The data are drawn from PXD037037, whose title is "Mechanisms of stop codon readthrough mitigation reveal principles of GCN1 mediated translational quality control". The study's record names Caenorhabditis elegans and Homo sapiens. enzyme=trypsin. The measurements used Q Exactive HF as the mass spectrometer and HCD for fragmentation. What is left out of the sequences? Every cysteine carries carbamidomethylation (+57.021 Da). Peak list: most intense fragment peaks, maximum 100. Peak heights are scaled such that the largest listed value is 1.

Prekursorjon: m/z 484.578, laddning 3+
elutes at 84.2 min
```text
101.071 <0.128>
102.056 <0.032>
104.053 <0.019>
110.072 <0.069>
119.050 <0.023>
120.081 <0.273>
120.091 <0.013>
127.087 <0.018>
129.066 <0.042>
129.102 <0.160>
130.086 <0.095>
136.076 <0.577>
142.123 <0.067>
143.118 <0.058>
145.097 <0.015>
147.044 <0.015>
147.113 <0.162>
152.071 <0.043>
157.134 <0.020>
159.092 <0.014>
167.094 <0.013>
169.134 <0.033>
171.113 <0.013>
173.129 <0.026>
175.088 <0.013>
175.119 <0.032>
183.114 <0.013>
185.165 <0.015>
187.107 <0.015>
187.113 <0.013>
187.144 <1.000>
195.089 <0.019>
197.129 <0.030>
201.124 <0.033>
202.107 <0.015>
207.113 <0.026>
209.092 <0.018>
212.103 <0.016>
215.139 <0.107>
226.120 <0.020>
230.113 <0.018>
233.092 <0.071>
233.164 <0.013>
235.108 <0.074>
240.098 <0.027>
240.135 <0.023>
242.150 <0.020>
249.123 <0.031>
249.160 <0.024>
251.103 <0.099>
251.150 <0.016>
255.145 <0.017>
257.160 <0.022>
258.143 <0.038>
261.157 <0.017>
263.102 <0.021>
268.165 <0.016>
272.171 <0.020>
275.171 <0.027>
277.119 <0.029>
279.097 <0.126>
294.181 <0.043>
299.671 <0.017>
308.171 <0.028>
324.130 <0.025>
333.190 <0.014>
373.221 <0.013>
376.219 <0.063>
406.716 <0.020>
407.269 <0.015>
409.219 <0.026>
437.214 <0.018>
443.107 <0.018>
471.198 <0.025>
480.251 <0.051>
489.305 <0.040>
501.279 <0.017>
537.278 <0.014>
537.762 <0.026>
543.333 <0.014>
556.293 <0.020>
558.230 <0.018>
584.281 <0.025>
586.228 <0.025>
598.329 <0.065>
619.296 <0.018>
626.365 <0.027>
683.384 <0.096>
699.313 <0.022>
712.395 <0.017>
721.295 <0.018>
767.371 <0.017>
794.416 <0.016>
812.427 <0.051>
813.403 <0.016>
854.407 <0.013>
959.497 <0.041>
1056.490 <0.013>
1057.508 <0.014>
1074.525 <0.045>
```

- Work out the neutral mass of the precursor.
  M = (m/z − 1.00728) × 3 = 1450.712 Da.

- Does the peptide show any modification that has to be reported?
  No modification to report.

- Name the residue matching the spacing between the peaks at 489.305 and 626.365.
  The difference is 137.060, which corresponds to histidine (H), residue mass 137.059.

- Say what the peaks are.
  187.144 a2 | 136.076 Y immonium | 120.081 F immonium | 147.113 y1 | 129.102 y1-H2O | 101.071 Q immonium | 279.097 YD internal | 215.139 b2 | 251.103 YD-CO internal | 683.384 y6 | 130.086 y1-NH3 | 235.108 DF-CO internal | 110.072 H immonium | 376.219 y3 | 480.251 y8++ | 812.427 y7 | 1074.525 y9 | 959.497 y8 | 489.305 y4 | 258.143 y2-NH3 | 102.056 E immonium | 249.123 FE-CO internal | 197.129 b2-H2O | 277.119 FE internal | 308.171 GHL internal | 275.171 y2 | 626.365 y5 | 409.219 GHLT internal | 537.762 y9++ | 324.130 EGH internal | 471.198 FEGH internal | 257.160 y2-H2O | 263.102 DF internal | 406.716 y7++ | 195.089 GH internal | 619.296 y10++ | 230.113 TQ internal | 437.214 EGHL internal | 794.416 y7-H2O | 212.103 TQ-H2O internal | 251.150 HL internal | 333.190 y6-H2O++ | 1057.508 y9-NH3 | 167.094 GH-CO internal

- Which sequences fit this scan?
  TIYDFEGHLTQK
Assignment confidence: 99%

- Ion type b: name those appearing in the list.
  b2.